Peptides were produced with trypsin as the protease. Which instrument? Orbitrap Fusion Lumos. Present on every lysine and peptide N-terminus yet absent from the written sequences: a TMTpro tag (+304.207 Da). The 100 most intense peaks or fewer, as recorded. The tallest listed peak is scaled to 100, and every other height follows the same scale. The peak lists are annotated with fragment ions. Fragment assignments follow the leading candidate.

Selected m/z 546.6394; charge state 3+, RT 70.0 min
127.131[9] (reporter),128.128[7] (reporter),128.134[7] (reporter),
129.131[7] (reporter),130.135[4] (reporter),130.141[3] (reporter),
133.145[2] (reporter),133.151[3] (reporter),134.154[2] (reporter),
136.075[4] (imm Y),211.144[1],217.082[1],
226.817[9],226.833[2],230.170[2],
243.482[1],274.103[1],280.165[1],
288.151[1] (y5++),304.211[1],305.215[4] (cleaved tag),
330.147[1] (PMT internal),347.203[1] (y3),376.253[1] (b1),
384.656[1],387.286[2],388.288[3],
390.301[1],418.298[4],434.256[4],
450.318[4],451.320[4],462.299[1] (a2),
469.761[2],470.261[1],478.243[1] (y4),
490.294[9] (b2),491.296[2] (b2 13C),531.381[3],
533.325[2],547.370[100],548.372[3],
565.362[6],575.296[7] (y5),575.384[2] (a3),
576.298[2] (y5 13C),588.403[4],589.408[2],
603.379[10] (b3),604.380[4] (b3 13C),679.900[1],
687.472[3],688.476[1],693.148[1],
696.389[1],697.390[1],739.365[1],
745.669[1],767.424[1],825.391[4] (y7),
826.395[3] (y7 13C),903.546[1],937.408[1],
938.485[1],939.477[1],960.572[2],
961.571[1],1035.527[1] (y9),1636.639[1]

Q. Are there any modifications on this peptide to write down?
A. No, there is none to report.

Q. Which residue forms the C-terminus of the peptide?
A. Arginine, R.

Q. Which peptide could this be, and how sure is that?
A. ANLPLSYPMTAR
Match confidence: 99%

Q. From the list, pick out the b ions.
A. b1, b2 and b3.